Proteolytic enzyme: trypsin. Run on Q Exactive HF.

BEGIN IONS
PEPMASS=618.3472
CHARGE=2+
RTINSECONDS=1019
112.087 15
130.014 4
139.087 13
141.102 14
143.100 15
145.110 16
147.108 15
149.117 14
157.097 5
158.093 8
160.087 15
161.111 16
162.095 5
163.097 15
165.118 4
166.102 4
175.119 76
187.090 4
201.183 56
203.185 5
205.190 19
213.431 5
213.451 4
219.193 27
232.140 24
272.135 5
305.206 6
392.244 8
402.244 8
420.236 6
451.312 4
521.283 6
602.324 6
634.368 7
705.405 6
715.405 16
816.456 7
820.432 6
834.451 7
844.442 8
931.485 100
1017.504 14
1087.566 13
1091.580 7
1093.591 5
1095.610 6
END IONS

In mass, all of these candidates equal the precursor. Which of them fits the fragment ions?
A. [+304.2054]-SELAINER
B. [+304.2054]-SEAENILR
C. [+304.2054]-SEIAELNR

Choose C, [+304.2054]-SEIAELNR. Match counts for b and y ions: 8 for A, 5 for B and 10 for C.

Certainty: 99%
Peak identities: y1 175.12, y6 715.41, immonium R-NH3 112.09, y3 402.24, y1-NH3 158.09, b1 392.24, y7 844.44, b5 834.45, b3 634.37, y5 602.32, b2 521.28, b4 705.41, y2-NH3 272.14